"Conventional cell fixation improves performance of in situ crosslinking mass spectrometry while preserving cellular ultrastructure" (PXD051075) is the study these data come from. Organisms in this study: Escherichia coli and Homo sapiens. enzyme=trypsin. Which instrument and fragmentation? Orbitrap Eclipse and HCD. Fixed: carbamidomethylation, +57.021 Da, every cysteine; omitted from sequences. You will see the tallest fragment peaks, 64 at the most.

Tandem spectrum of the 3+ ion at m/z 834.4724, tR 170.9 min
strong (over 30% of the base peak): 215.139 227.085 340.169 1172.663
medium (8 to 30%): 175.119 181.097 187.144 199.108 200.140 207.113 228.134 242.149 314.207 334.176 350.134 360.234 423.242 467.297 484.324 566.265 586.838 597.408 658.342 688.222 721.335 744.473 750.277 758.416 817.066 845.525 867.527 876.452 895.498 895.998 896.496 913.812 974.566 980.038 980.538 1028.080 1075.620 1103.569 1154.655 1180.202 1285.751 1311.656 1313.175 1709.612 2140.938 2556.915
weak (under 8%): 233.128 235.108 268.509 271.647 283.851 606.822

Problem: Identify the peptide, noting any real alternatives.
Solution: AYDLLDKVNALLPTETFIPVIR
Estimated confidence: high, 99%

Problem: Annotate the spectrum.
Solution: y_1 175.119 | a_2 207.113 | b_2 235.108 | b_3 350.134 | y_4-NH3 467.297 | y_4 484.324 | y_10++ 586.838 | y_5 597.408 | y_6 744.473 | y_7 845.525 | y_8 974.566 | y_9 1075.620 | b_10 1103.569 | y_10-H2O 1154.655 | y_10 1172.663 | y_11 1285.751

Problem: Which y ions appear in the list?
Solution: y1, y4, y5, y6, y7, y8, y9, y10 and y11.

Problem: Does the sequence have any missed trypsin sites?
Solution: The sequence shows 1: after K7.

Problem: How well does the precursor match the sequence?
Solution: The calculated m/z is 834.4720, so the error is +0.5 ppm.

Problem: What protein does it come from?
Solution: HEAT repeat-containing protein 1 (HEATR1, Q9H583, Homo sapiens), residues 1584 to 1605.